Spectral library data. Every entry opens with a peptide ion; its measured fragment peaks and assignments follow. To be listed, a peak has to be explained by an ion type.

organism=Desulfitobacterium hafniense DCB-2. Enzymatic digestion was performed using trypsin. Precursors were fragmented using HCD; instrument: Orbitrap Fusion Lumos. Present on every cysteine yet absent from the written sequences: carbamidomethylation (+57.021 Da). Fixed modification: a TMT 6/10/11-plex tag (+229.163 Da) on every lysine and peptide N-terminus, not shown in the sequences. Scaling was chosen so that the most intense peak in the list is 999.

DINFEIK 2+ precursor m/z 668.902
m/z 120.0816 (120) F immonium
m/z 215.1406 (34) EI-CO internal
m/z 228.1361 (41) IN internal
m/z 230.1718 (999) cleaved tag
m/z 234.1257 (34) NF-CO internal
m/z 243.1357 (24) EI internal
m/z 262.1205 (53) NF internal
m/z 277.1204 (34) FE internal
m/z 345.1999 (968) b1
m/z 375.2061 (30) INF internal
m/z 376.2788 (741) y1
m/z 391.1643 (66) NFE internal
m/z 430.2899 (243) a2
m/z 458.2850 (246) b2
m/z 489.3639 (375) y2
m/z 504.2492 (30) INFE internal
m/z 544.3339 (92) a3
m/z 572.3288 (510) b3
m/z 600.3961 (42) y3-H2O
m/z 618.4073 (146) y3
m/z 660.3903 (59) parent-NH3++
m/z 691.4031 (260) a4
m/z 719.3982 (292) b4
m/z 765.4766 (185) y4
m/z 820.4460 (206) a5
m/z 831.4163 (35) b5-NH3
m/z 848.4417 (712) b5
m/z 862.4929 (46) y5-NH3
m/z 879.5203 (242) y5
m/z 933.5319 (57) a6
m/z 961.5261 (200) b6
m/z 992.6049 (221) y6
Chance of being right: 99%

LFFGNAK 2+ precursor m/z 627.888
m/z 120.0814 (62) F immonium
m/z 230.1713 (999) cleaved tag
m/z 267.1505 (36) FF-CO internal
m/z 295.1456 (14) FF internal
m/z 315.2612 (264) a1
m/z 319.1417 (12) FGN internal
m/z 343.2564 (366) b1
m/z 352.1680 (10) FFG internal
m/z 376.2781 (165) y1
m/z 447.3157 (109) y2
m/z 462.3307 (94) a2
m/z 490.3257 (268) b2
m/z 544.3327 (26) y3-NH3
m/z 561.3596 (72) y3
m/z 609.4000 (63) a3
m/z 618.3810 (224) y4
m/z 637.3947 (104) b3
m/z 694.4164 (68) b4
m/z 748.4243 (14) y5-NH3
m/z 765.4499 (222) y5
m/z 780.4644 (54) a5
m/z 808.4599 (113) b5
m/z 851.5021 (28) a6
m/z 879.4962 (47) b6
m/z 895.4931 (24) y6-NH3
m/z 912.5191 (243) y6
Chance of being right: 99%

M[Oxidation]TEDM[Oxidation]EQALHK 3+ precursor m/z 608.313
m/z 101.0717 (89) Q immonium
m/z 102.0558 (98) E immonium
m/z 110.0721 (251) H immonium
m/z 223.1570 (24) LH-CO internal
m/z 230.1719 (456) cleaved tag
m/z 240.0995 (59) EQ-H2O internal
m/z 245.0784 (24) ED internal
m/z 251.1520 (40) LH internal
m/z 257.1730 (523) y2++
m/z 258.1104 (36) EQ internal
m/z 277.0871 (36) M[Oxidation]E internal
m/z 313.7156 (107) y3++
m/z 349.2340 (39) y4++
m/z 376.2787 (867) y1
m/z 377.2091 (47) b1
m/z 392.1156 (25) EDM[Oxidation] internal
m/z 404.7509 (47) y5-NH3++
m/z 414.2579 (35) b2-CH4SO
m/z 478.2571 (55) b2
m/z 495.3289 (51) y2-H2O
m/z 513.3387 (999) y2
m/z 543.3019 (88) b3-CH4SO
m/z 551.3039 (24) y7++
m/z 579.3049 (26) a3
m/z 626.4230 (325) y3
m/z 658.3293 (460) b4-CH4SO
m/z 694.3329 (38) a4
m/z 697.4604 (247) y4
m/z 704.3135 (24) b4-H2O
m/z 722.3277 (320) b4
m/z 805.3652 (215) b5-CH4SO
m/z 808.4931 (41) y5-NH3
m/z 825.5198 (35) y5
m/z 869.3631 (86) b5
m/z 934.4086 (151) b6-CH4SO
m/z 998.4029 (69) b6
m/z 1062.4664 (88) b7-CH4SO
m/z 1133.5040 (71) b8-CH4SO
m/z 1134.5084 (90) b8-CH4SO isotope
Chance of being right: 99%